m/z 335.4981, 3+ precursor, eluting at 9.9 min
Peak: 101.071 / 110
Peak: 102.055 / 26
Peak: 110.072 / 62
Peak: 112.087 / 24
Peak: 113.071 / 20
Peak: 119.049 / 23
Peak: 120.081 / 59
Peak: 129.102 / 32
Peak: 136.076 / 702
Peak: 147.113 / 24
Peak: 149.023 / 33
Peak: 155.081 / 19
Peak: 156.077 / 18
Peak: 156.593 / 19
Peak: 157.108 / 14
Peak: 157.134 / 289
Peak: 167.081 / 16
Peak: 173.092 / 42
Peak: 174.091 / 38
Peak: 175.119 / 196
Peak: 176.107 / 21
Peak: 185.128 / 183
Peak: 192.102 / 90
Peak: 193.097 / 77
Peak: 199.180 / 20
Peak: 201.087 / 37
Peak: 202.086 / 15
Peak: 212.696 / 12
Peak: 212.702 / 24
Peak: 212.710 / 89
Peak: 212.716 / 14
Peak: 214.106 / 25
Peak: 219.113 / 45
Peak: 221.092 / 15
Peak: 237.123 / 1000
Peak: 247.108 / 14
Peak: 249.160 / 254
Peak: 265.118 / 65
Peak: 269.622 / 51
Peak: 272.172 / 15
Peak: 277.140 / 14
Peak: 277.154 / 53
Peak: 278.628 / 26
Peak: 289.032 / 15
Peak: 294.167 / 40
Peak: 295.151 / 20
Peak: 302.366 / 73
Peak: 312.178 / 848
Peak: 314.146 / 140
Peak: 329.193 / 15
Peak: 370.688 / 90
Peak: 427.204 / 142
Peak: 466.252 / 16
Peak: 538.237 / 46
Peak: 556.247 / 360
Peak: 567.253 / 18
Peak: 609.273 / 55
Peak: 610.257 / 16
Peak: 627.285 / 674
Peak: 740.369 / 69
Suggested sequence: TYLAEDHR
Est. probability: 0.99
Monoisotopic mass: 1003.4723 Da
Precursor mass error: +0.2 ppm
Intensity explained: 85%
Bond coverage: 6 of 7
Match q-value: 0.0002
Specificity: one end was not made by the enzyme
Assignments: 102.055 -> imm(E); 110.072 -> imm(H); 112.087 -> imm(R-NH3); 136.076 -> imm(Y); 156.593 -> y2++; 157.108 -> y1-H2O; 157.134 -> int. LA-CO; 173.092 -> int. AE-CO; 175.119 -> y1; 185.128 -> int. LA; 201.087 -> int. AE; 214.106 -> y3++; 237.123 -> a2; 247.108 -> b2-H2O; 249.160 -> int. YL-CO; 265.118 -> b2; 269.622 -> y4-H2O++; 277.154 -> int. YL; 278.628 -> y4++; 294.167 -> y2-H2O; 295.151 -> y2-NH3; 312.178 -> y2; 314.146 -> y5++; 370.688 -> y6++; 427.204 -> y3; 538.237 -> y4-H2O; 556.247 -> y4; 609.273 -> y5-H2O; 610.257 -> y5-NH3; 627.285 -> y5; 740.369 -> y6

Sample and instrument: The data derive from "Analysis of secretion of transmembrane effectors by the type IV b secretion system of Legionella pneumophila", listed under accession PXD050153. The specimen is from Legionella pneumophila. The protease used was trypsin. Spectra from Q Exactive, fragmentation method HCD.